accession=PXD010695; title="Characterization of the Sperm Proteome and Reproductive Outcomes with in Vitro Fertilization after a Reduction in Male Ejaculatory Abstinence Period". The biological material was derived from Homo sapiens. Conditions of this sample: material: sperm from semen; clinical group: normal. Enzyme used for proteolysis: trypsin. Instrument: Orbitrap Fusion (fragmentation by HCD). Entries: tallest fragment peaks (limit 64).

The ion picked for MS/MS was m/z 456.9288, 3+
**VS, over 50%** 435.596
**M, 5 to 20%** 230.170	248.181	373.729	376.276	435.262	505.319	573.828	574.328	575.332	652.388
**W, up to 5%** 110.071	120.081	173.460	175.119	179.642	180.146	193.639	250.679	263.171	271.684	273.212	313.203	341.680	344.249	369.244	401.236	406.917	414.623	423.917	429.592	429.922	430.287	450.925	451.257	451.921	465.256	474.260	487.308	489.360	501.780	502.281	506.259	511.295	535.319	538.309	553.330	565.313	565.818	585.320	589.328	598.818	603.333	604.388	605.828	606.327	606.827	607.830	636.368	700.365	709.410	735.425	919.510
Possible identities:
1. [+229.1629]-RPSM[+15.9949]FEK[+229.1629] | confident
Formula: C55[13C]8H103N13[15N]2O16S
Calculated mass: 1367.7637 Da
Precursor mass error: +0.6 ppm
Matched intensity: 52%
Cleavages seen: 4 of 6
Annotated peaks: 376.276 (y1+) | 505.319 (y2+) | 652.388 (y3+) | 193.639 (b1++) | 487.308 (y2-H2O+) | 735.425 (y4-CH4SO+) | 919.510 (y6-CH4SO+) | 553.330 (b3-NH3+) | 700.365 (b4-NH3+) | 435.596 (parent-CH4SO+++) | 450.925 (parent-H2O+++) | 451.257 (parent-NH3+++) | 120.081 (imm(F)) | 230.170 (tag ion)